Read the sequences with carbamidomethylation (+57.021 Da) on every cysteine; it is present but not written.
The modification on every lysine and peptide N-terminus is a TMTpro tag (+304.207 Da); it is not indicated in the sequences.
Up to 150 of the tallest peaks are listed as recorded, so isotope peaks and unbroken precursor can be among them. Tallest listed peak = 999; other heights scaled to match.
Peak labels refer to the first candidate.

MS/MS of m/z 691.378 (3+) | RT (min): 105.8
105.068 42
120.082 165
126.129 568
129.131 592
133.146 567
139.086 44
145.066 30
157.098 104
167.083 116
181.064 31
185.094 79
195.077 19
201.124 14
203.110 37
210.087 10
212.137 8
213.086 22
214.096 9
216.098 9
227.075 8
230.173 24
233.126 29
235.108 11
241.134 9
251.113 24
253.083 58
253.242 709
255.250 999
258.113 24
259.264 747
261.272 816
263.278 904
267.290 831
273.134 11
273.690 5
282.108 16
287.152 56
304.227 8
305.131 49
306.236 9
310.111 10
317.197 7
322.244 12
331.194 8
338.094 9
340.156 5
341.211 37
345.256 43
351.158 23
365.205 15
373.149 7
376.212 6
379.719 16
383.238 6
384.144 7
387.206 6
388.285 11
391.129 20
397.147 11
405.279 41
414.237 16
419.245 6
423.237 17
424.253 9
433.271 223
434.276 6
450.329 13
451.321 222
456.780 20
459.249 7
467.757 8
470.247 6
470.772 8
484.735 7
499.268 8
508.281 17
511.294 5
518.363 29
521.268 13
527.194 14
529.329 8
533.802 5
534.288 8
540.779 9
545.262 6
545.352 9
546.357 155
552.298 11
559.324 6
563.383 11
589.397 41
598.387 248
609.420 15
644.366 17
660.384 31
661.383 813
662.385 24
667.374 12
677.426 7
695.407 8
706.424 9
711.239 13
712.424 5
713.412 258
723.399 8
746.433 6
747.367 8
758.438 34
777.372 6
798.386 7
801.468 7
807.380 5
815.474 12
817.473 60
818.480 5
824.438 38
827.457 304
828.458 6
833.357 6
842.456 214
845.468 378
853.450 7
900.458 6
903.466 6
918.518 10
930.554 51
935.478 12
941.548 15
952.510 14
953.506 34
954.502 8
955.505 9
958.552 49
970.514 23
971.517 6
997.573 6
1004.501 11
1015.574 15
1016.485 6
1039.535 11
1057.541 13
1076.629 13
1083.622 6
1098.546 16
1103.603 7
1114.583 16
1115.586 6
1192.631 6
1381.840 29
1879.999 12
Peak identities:
| m/z | ion |
|---|---|
| 661.383 | b3+ |
| 129.131 | reporter ion |
| 126.129 | reporter ion |
| 133.146 | reporter ion |
| 845.468 | b5+ |
| 827.457 | b5-H2O+ |
| 713.412 | y3+ |
| 598.387 | y2+ |
| 433.271 | b1+ |
| 451.321 | y1+ |
| 842.456 | y4+ |
| 120.082 | immonium F |
| 546.357 | b2+ |
| 817.473 | a5+ |
| 930.554 | a6+ |
| 958.552 | b6+ |
| 405.279 | a1+ |
| 758.438 | b4+ |
| 518.363 | a2+ |
| 662.385 | b3+ iso1 |
| 970.514 | y5+ |
| 1015.574 | b7+ |
| 952.510 | y5-H2O+ |
| 1057.541 | y6+ |
| 1039.535 | y6-H2O+ |
| 529.329 | b2-NH3+ |
| 695.407 | y3-H2O+ |
| 971.517 | y5+ iso1 |
| 828.458 | b5-H2O+ iso1 |
| 434.276 | b1+ iso1 |
| 818.480 | a5+ iso1 |
Candidate: QIDPSLGSQEDFK
Confidence: confident
Modified residues: only the fixed ones
Theoretical neutral mass: 2071.1083 Da
Observed mass: 2071.112 Da
Residues whose order the peaks leave open: none

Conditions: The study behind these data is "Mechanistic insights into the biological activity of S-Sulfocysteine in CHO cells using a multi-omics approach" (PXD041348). Sample from Cricetulus griseus. Sample details: run type: fraction series; strain: CHO-K1 GS; material: cells; extract: tryptic peptides, high pH reversed-phase fraction; fraction: fraction 2. enzyme=trypsin. Acquired on timsTOF Pro.